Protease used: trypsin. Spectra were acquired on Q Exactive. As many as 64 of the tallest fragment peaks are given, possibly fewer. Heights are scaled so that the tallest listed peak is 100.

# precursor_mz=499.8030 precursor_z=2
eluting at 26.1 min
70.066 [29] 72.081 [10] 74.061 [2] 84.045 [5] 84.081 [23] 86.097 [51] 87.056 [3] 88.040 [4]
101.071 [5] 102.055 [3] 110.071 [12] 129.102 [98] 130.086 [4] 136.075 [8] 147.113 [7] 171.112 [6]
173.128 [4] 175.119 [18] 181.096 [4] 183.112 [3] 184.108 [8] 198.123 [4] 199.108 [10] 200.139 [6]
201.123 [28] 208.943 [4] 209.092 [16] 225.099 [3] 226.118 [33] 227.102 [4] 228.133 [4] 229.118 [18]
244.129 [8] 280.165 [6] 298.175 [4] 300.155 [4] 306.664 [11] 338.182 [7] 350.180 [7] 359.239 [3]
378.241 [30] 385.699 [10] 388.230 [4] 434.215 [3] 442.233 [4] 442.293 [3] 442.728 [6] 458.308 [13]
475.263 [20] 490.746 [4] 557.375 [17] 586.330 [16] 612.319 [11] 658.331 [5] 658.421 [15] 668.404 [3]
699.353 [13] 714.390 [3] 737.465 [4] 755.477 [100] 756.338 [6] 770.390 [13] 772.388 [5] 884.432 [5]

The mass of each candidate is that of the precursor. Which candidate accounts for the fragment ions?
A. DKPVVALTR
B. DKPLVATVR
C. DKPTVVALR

C
b and y ions matched in the spectrum: 6 for A, 6 for B and 10 for C.

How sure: 0.99
Interpreted peaks: {"175.12": "y1", "359.24": "y3", "458.31": "y4", "557.38": "y5", "658.42": "y6", "755.48": "y7", "378.24": "y7 2+", "442.29": "y8 2+", "244.13": "b2", "442.23": "b4", "737.47": "y7-H2O", "226.12": "b2-H2O", "227.10": "b2-NH3", "88.04": "a1", "171.11": "VA internal", "173.13": "TV-CO internal", "181.10": "PT-H2O internal", "183.11": "TV-H2O internal", "199.11": "PT internal", "201.12": "TV internal", "280.17": "PTV-H2O internal", "298.18": "PTV internal", "70.07": "Imm-P", "72.08": "Imm-V", "74.06": "Imm-T", "84.08": "Imm-K-NH3", "86.10": "Imm-L/I"}